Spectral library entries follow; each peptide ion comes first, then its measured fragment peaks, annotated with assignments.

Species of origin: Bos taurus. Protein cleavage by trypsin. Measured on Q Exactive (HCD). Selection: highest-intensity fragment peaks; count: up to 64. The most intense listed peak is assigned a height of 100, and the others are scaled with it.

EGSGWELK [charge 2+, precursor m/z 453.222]
140.071 2
141.066 2
141.102 2
143.118 2
147.113 12 y(1)
157.097 2
159.077 2 a(2)
159.091 8 immonium W
169.061 2 b(2)-18
170.061 2
173.128 5
175.120 5
183.113 2
183.149 7
185.092 3
185.165 2
187.144 2
200.139 6
201.123 4
203.103 3
211.144 7
213.033 5
213.087 2
215.138 2
215.805 10
215.831 2
221.128 2
231.097 1
243.096 2
244.166 3
246.181 3
256.093 2 b(3)-18
260.197 7 y(2)
267.110 2
301.186 2
304.002 3
304.163 2
330.166 2
340.100 2
340.148 100
341.219 2
357.211 1
371.230 5 y(3)-18
375.224 2
389.241 5 y(3)
412.221 1
430.228 5
471.198 3
481.183 2
488.313 2
499.194 3 b(5)-18
529.791 2
537.280 2
575.332 10
600.343 2
632.340 6 y(5)
635.318 2
647.295 2
674.389 3
678.343 4
692.404 2
705.367 3
719.371 3 y(6)
767.453 2
Estimated probability: 98%

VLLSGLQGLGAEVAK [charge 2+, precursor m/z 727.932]
147.113 34 y(1)
157.133 14
159.092 14
169.097 8
173.128 16
175.119 8
185.092 12
185.129 8
185.164 67 a(2)
186.123 9
187.145 8
199.181 11 int LL-28
200.138 13 y(2)-18
201.123 23 y(2)-17
213.087 12
213.160 100 b(2)
214.119 12
214.160 8 b(2) isotope
215.140 11
218.149 16 y(2)
227.176 10 int LL
233.165 19
240.134 12 int LSG-18
244.165 10
258.111 8 int GAE
258.143 18 int LSG
260.200 9
265.118 12
282.182 8
303.963 14
304.005 28
326.243 15 b(3)
339.201 10
357.215 8
377.202 8
405.211 8
470.297 17 b(5)
555.388 9
574.323 38 y(6)
589.274 10
687.389 11
689.304 11
730.392 14
744.424 73 y(8)
747.326 9
753.667 12
772.444 11
805.411 10
820.383 9
824.378 10
829.481 15
853.454 12
855.456 23 y(9)-17
872.484 38 y(9)
911.422 8
968.464 17
985.570 18 y(10)
1011.436 14
1039.501 13
1042.595 48 y(11)
1129.623 89 y(12)
1167.001 9
1242.711 43 y(13)
1271.577 10
Estimated probability: 99%